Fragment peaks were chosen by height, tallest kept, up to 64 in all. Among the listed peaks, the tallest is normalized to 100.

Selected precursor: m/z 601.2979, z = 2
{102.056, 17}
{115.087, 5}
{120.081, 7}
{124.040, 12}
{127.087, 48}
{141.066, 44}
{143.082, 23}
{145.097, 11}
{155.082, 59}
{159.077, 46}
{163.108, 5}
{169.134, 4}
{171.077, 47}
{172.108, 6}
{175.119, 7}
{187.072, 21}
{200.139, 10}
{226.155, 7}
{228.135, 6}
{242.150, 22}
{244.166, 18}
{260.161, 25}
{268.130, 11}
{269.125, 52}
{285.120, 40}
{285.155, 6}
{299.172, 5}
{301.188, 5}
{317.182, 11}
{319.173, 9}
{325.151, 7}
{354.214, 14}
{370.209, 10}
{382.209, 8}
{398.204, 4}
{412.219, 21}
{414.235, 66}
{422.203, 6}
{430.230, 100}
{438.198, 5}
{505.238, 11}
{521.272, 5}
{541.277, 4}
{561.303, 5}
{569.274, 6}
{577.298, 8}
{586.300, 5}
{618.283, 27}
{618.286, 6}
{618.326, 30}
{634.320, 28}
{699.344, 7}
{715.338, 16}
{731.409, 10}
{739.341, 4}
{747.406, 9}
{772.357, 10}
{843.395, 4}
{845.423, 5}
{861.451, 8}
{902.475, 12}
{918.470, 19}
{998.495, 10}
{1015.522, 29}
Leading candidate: GEPGNIGFP(ox)GP(ox)K
Posterior probability: 75%
Measured neutral mass: 1200.581 Da
Marked peaks: y2 = 260.161 | y3 = 317.182 | y4 = 430.230 | y5 = 577.298 | y6 = 634.320 | y7 = 747.406 | y8 = 861.451 | y9 = 918.470 | y10 = 1015.522 | b2 = 187.072 | b8 = 772.357 | y2-H2O = 242.150 | y3-H2O = 299.172 | y4-H2O = 412.219 | y10-NH3 = 998.495 | a2 = 159.077 | PGN internal = 269.125 | GNI internal = 285.155 | PGNI internal = 382.209 | PGNIGF internal = 586.300 | imm. E = 102.056 | imm. F = 120.081

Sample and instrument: The sample was prepared from Equus caballus. Sample details: material: superficial digital flexor tendon fascicles. enzyme=trypsin. Instrument used: Q Exactive.